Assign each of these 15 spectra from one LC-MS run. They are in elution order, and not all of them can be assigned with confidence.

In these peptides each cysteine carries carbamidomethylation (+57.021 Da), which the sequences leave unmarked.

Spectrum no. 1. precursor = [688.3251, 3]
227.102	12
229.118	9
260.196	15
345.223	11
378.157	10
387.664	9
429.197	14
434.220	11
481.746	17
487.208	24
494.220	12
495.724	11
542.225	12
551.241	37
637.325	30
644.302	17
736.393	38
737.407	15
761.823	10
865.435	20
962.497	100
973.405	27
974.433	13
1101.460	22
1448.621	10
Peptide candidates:
- GSEHPHQ[Deamidated]AQQPEVYELRG: 55%
- GSEHPHQAQ[Deamidated]QPEVYELRG: 25%
Same sequence; the site is what is uncertain.
Fragment ions, taking the likeliest candidate: 962.497 [y8]; 736.393 [y6]; 551.241 [b10++]; 637.325 [y5]; 973.405 [b9]; 487.208 [b9++]; 1101.460 [b10]; 865.435 [y7]; 481.746 [y8++]; 542.225 [b10-H2O++]; 227.102 [internal PE]; 345.223 [y3]; 387.664 [b7++]; 229.118 [y4-NH3++]

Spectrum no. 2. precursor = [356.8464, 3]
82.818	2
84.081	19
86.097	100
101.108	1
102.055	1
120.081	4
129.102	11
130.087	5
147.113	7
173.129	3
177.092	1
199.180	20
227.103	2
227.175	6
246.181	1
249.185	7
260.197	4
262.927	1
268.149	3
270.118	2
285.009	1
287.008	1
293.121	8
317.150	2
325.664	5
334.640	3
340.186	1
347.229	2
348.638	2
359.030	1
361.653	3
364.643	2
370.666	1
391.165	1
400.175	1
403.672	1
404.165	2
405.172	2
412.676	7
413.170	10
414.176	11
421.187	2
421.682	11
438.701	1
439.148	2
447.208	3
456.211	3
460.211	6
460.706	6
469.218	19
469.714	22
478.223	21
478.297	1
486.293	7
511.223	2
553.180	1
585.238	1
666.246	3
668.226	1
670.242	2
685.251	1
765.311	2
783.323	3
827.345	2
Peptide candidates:
- IILNDDTVK with a calcium ion in place of two protons (+37.947 Da); the site is not settled: 90%
Fragment ions: 86.097 [immonium L/I]; 469.714 [y8-NH3++]; 478.223 [y8++]; 199.180 [a2]; 84.081 [immonium K-NH3]; 469.218 [y8-H2O++]; 421.682 [y7++]; 129.102 [y1-H2O]; 413.170 [y7-NH3++]; 147.113 [y1]; 412.676 [y7-H2O++]; 227.175 [b2]; 130.087 [y1-NH3]; 347.229 [y3]; 101.108 [immonium K]; 246.181 [y2]

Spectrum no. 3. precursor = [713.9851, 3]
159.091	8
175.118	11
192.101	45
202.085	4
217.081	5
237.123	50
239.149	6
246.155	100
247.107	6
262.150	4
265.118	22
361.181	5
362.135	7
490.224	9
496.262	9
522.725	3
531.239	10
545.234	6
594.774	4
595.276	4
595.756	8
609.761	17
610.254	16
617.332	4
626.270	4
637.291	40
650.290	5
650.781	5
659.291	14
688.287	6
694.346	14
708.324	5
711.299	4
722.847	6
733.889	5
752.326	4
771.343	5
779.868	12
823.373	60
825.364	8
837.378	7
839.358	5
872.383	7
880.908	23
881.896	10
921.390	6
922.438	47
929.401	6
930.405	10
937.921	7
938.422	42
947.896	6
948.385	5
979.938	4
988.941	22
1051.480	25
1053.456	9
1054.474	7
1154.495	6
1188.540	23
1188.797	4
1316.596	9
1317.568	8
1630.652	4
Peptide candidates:
- YTDSN[Deamidated]NKQHEVWFEDAR: 95%
Fragment ions: 246.155 [y2]; 823.373 [y6]; 237.123 [a2]; 922.438 [y7]; 938.422 [y15++]; 637.291 [y5]; 1051.480 [y8]; 880.908 [y14++]; 1188.540 [y9]; 988.941 [y16++]; 265.118 [b2]; 609.761 [b10++]; 659.291 [b11++]; 779.868 [y12++]; 175.118 [y1]; 1316.596 [y10]; 490.224 [y4]; 1317.568 [b11]; 159.091 [immonium W]; 837.378 [y13++]; 872.383 [y14-NH3++]; 362.135 [b3-H2O]; 722.847 [y11++]; 247.107 [b2-H2O]; 929.401 [y15-H2O++]; 947.896 [b15++]; 545.234 [b9++]; 650.781 [b11-NH3++]; 361.181 [y3]; 217.081 [internal TD]; 650.290 [b11-H2O++]; 595.276 [y9++ isotope]; 594.774 [y9++]; 752.326 [b12++]; 979.938 [y16-H2O++]

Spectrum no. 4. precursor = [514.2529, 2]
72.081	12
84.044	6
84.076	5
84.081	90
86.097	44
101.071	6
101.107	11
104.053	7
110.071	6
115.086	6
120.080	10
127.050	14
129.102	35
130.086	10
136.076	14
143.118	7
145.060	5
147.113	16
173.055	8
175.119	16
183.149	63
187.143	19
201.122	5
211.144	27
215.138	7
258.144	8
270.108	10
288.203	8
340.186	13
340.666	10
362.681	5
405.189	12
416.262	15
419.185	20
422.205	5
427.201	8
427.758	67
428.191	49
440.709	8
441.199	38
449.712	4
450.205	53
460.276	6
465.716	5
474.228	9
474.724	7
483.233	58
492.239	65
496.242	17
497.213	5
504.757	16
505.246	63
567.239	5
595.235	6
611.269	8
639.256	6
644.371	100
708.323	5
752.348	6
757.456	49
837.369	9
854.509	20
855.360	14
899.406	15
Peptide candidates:
- TLSIDAIEK, carrying a calcium ion in place of two protons (+37.947 Da) at an undetermined site: 75%
Fragment ions: 84.081 [immonium K-NH3]; 505.246 [precursor-H2O++]; 86.097 [immonium L/I]; 129.102 [y1-H2O]; 187.143 [a2]; 147.113 [y1]; 101.107 [immonium K]; 130.086 [y1-NH3]; 258.144 [y2-H2O]; 215.138 [b2]; 84.044 [immonium E-H2O]; 595.235 [y5-H2O]; 752.348 [b7]; 460.276 [y4]; 708.323 [y6-H2O]

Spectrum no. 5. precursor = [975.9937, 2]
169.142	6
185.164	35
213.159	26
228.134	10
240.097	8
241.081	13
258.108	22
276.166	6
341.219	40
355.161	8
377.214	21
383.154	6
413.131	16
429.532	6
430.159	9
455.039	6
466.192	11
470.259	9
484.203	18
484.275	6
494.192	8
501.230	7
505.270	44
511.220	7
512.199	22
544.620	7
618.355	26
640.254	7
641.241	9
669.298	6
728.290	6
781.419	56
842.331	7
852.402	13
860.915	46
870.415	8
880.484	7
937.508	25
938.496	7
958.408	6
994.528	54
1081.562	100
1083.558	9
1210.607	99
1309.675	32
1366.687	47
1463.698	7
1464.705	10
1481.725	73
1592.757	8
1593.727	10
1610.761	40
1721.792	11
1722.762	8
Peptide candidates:
- LVQEN[Deamidated]GVESGGVYIQTTR: 99%
Fragment ions: 1081.562 [y10]; 1210.607 [y11]; 1481.725 [y14]; 781.419 [y6]; 994.528 [y9]; 1366.687 [y13]; 860.915 [y16-H2O++]; 505.270 [y4]; 341.219 [b3]; 1610.761 [y15]; 185.164 [a2]; 1309.675 [y12]; 213.159 [b2]; 618.355 [y5]; 937.508 [y8]; 258.108 [internal QE]; 377.214 [y3]; 852.402 [b8-H2O]; 1721.792 [y16-NH3]; 1464.705 [y14-NH3]; 1593.727 [y15-NH3]; 228.134 [internal VQ]; 470.259 [b4]; 430.159 [internal QEN[Deamidated]G]; 1592.757 [y15-H2O]; 870.415 [b8]; 240.097 [internal QE-H2O]; 1463.698 [y14-H2O]; 880.484 [y7]; 276.166 [y2]

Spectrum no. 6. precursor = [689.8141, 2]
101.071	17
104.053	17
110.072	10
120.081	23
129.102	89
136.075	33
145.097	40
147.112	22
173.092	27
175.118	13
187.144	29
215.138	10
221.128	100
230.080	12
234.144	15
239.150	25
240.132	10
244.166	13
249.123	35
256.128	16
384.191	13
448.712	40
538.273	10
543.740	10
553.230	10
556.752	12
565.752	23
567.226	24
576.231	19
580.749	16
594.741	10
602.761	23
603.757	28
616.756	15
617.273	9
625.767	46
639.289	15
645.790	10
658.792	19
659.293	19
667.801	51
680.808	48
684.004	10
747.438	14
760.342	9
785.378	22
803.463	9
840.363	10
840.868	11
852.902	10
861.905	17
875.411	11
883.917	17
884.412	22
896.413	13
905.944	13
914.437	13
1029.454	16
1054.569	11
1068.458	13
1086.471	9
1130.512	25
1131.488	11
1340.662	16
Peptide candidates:
- TFTDEPYGIAVK plus a calcium ion in place of two protons (+37.947 Da), site not determined: 90%
Fragment ions: 221.128 [a2]; 129.102 [y1-H2O]; 680.808 [precursor-H2O++]; 448.712 [y8-H2O++]; 249.123 [b2]; 136.075 [immonium Y]; 1130.512 [y10]; 565.752 [y10++]; 120.081 [immonium F]; 147.112 [y1]; 1029.454 [y9]; 639.289 [y11++]; 747.438 [y7]; 896.413 [y8-H2O]; 556.752 [y10-H2O++]

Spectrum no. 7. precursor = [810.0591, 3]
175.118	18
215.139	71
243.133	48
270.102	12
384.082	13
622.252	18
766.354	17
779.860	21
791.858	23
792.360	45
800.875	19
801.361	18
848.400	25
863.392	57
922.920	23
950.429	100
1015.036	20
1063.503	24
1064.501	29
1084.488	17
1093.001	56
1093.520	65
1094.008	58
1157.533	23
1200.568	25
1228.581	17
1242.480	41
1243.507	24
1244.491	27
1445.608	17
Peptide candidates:
- IEGGEVFLHNMHISPYEQGNR with an M+1 precursor: 99%
Fragment ions: 950.429 [y8]; 215.139 [a2]; 863.392 [y7]; 1093.001 [y19++]; 243.133 [b2]; 792.360 [y13++ isotope]; 1064.501 [y18++]; 1200.568 [y10]; 848.400 [y14++]; 1063.503 [y9]; 1157.533 [y20++]; 791.858 [y13++]; 175.118 [y1]; 1084.488 [y19-NH3++]; 766.354 [y6]

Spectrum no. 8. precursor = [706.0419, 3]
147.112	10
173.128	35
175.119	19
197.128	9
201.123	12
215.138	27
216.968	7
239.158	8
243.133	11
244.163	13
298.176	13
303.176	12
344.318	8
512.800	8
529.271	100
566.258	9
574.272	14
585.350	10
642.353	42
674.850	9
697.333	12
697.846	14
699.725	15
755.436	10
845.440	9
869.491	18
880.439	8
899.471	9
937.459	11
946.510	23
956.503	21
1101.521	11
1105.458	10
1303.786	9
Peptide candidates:
- ELGTAM[Oxidation]KGIEISNLLPEQR with an M+1 precursor: 90%
Fragment ions: 529.271 [y4]; 642.353 [y5]; 173.128 [internal IS-CO]; 215.138 [a2]; 956.503 [y8]; 175.119 [y1]; 201.123 [internal IS]; 303.176 [y2]; 243.133 [b2]; 755.436 [y6]; 899.471 [b9-H2O]

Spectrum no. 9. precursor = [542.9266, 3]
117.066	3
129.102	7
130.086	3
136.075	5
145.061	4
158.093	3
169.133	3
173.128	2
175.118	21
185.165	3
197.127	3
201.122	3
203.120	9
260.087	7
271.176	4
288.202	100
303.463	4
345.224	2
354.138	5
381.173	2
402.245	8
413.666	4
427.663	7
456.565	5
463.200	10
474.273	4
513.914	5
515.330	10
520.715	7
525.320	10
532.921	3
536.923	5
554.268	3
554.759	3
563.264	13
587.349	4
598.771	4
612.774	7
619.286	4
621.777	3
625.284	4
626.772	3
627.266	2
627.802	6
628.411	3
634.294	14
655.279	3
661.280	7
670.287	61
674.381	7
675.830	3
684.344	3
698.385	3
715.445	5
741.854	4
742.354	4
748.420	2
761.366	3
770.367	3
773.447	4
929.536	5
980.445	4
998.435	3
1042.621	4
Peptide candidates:
- SGDIESVQVSIADLR with a calcium ion in place of two protons (+37.947 Da) (unlocalised): 90%
Fragment ions: 288.202 [y2]; 175.118 [y1]; 260.087 [b3]; 674.381 [y6]; 627.802 [y11++]; 536.923 [precursor-H2O+++]; 513.914 [y14+++]; 456.565 [y12+++]; 145.061 [b2]; 773.447 [y7]; 587.349 [y5]; 619.286 [y11-NH3++]; 271.176 [y2-NH3]; 742.354 [y13++ isotope]; 741.854 [y13++]; 770.367 [y14++]; 201.122 [internal SI]; 684.344 [y12++]; 158.093 [y1-NH3]; 675.830 [y12-NH3++]; 117.066 [a2]; 761.366 [y14-H2O++]; 173.128 [internal SI-CO]

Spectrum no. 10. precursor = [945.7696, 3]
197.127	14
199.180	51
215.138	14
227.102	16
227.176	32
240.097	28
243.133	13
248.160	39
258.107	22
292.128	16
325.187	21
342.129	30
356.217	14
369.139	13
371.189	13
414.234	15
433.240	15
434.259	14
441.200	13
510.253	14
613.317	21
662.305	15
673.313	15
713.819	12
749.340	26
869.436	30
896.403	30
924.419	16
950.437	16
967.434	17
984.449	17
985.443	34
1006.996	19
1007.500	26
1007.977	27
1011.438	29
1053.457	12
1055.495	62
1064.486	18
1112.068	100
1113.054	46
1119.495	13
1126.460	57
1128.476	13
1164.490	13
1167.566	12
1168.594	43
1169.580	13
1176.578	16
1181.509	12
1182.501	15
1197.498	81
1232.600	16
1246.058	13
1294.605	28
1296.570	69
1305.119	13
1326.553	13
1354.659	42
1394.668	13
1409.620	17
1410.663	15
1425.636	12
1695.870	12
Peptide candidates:
- EKGVNFYM[Oxidation]PEDVLVADDFSNDANTK with an M+1 precursor: 99%
Fragment ions: 1197.498 [y11]; 1296.570 [y12]; 1126.460 [y10]; 248.160 [y2]; 985.443 [b8]; 896.403 [y8]; 342.129 [internal PED]; 1011.438 [y9]; 749.340 [y7]; 1064.486 [b9-H2O]; 967.434 [b8-H2O]; 414.234 [b4]; 662.305 [y6]; 433.240 [y4]; 441.200 [internal PEDV]; 1326.553 [b11]; 1425.636 [b12]

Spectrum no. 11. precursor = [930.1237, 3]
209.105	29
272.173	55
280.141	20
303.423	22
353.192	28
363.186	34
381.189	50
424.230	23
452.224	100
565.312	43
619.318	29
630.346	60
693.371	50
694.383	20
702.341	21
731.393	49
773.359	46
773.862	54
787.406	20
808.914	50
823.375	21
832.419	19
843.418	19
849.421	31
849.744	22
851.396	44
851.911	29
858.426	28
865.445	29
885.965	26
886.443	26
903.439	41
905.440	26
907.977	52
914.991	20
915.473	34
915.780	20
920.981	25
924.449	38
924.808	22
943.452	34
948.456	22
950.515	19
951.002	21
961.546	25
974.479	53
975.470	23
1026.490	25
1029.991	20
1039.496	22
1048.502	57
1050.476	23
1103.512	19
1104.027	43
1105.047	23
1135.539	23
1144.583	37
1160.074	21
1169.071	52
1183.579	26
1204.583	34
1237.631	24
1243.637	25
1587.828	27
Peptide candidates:
- TAAHAIQPDIAFGVDVGIAGDTPGISEK + a potassium ion in place of a proton (+37.956 Da) (site open): 40%
Fragment ions: 452.224 [b5]; 630.346 [y6]; 1048.502 [y21++]; 773.862 [b15++ isotope]; 974.479 [y10]; 1169.071 [y23++]; 693.371 [b7]; 381.189 [b4]; 731.393 [y7]; 773.359 [b15++]; 851.396 [b17++]; 1104.027 [y22-NH3++]; 565.312 [b6]; 903.439 [y9]; 924.449 [precursor-NH3+++]; 1144.583 [y12]; 363.186 [y3]; 1204.583 [y24++]; 943.452 [b19++]; 209.105 [internal AH]; 353.192 [a4]; 905.440 [b9]; 1243.637 [y13]; 424.230 [a5]; 1039.496 [y21-H2O++]; 1160.074 [y23-H2O++]; 280.141 [internal AAH]; 1103.512 [y22-H2O++]

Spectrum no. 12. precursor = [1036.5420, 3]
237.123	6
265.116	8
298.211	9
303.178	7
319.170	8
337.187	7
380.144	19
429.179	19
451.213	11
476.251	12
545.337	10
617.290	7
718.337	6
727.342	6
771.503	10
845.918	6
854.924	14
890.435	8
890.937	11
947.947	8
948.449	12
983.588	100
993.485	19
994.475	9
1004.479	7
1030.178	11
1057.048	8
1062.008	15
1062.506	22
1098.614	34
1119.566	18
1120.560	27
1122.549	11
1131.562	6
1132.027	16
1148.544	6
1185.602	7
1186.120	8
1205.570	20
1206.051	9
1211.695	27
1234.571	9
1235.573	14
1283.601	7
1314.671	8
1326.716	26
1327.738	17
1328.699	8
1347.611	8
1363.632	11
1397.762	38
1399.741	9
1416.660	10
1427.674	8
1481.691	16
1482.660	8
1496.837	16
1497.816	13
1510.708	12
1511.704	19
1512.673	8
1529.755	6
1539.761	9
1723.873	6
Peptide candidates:
- YTDVGSLKEPDFEKVADLDPDLIIISGR with an M+2 precursor: 99%
Fragment ions: 983.588 [y9]; 1397.762 [y13]; 1098.614 [y10]; 1211.695 [y11]; 1326.716 [y12]; 1062.506 [b19++ isotope]; 1205.570 [b11]; 993.485 [b9]; 380.144 [b3]; 1496.837 [y14]; 1481.691 [b13]; 1062.008 [b19++]; 854.924 [b15++]; 948.449 [b17++ isotope]; 1030.178 [precursor-NH3+++]; 890.937 [b16++ isotope]; 771.503 [y7]; 545.337 [y5]; 947.947 [b17++]; 890.435 [b16++]; 319.170 [y3]; 265.116 [b2]; 1057.048 [y19++]; 617.290 [internal PDFEK]; 1004.479 [b18++]; 237.123 [a2]; 718.337 [b7-H2O]; 845.918 [b15-H2O++]

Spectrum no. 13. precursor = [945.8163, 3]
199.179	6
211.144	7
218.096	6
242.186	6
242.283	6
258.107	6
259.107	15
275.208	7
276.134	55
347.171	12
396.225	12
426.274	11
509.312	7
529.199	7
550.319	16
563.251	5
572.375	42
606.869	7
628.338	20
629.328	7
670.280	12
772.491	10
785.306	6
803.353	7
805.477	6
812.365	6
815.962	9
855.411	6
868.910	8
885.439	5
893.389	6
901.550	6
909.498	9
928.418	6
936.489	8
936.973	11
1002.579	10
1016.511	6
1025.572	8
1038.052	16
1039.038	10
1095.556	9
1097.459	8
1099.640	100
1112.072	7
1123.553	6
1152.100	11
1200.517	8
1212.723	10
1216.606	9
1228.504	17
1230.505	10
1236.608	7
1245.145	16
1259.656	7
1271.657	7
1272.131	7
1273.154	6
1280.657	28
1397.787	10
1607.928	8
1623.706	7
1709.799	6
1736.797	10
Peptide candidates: not identified

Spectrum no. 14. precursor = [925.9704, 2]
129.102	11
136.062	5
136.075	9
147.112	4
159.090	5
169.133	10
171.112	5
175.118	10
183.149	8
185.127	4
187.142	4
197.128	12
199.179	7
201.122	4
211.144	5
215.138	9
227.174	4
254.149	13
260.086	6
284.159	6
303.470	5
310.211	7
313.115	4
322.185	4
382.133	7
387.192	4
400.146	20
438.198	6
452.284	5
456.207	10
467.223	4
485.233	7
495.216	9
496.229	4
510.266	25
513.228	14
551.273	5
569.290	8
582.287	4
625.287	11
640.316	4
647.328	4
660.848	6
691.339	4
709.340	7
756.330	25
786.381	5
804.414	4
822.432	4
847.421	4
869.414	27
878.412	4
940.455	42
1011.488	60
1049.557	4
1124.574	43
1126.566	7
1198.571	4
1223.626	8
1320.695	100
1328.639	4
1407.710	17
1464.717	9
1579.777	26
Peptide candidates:
- GTIN[Deamidated]GSPVIAAIMDSTFR: 99%
Fragment ions: 1320.695 [y12]; 1011.488 [y9]; 1124.574 [y10]; 940.455 [y8]; 869.414 [y7]; 1579.777 [y15]; 510.266 [y4]; 756.330 [y6]; 1407.710 [y13]; 513.228 [b6-H2O]; 254.149 [b3-H2O]; 197.128 [internal PV]; 625.287 [y5]; 175.118 [y1]; 169.133 [internal PV-CO]; 215.138 [internal TI]; 1223.626 [y11]; 310.211 [internal PVI]; 709.340 [b8-H2O]; 284.159 [internal SPV]; 660.848 [y12++]; 260.086 [internal N[Deamidated]GS]; 452.284 [internal PVIAA]; 185.127 [internal IA]; 822.432 [b9-H2O]; 322.185 [y2]; 387.192 [b4]; 187.142 [internal TI-CO]

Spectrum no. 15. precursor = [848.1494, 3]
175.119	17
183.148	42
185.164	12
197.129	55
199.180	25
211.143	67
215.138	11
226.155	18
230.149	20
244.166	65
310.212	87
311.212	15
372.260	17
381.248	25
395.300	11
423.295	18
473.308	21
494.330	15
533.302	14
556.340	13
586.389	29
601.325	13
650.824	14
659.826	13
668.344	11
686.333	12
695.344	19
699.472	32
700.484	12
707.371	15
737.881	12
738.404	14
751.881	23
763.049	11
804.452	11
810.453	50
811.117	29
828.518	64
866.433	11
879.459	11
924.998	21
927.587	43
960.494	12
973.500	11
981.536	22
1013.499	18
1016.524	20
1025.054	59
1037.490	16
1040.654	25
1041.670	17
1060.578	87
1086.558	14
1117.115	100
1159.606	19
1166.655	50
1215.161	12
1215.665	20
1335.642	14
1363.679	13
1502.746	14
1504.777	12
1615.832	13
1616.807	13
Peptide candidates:
- LPVIASLEQLDETALVEILTKPK and a sodium ion in place of a proton (+21.982 Da), position not fixed by the fragments: 90%
Fragment ions: 1117.115 [y20++]; 310.212 [b3]; 1060.578 [y19++]; 211.143 [b2]; 244.166 [y2]; 828.518 [y7]; 1025.054 [y18++]; 197.129 [internal PV]; 810.453 [y22+++]; 1166.655 [y21++]; 927.587 [y8]; 183.148 [a2]; 699.472 [y6]; 586.389 [y5]; 1040.654 [y9]; 381.248 [internal PVIA]; 981.536 [y17++]; 924.998 [y16++]; 473.308 [y4]; 230.149 [internal TK]; 1215.665 [y22++ isotope]; 226.155 [y2-H2O]; 423.295 [b4]; 372.260 [y3]; 494.330 [b5]; 1502.746 [b14]; 1615.832 [b15]; 1215.161 [y22++]; 395.300 [a4]; 215.138 [internal LT]

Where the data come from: organism=Bacillus atrophaeus ATCC 9372. Experimental condition: strain: ATCC 9372; material: spores; extract: SDS-PAGE single band, trypsin digest. Digested with trypsin. These spectra were measured on Q Exactive HF.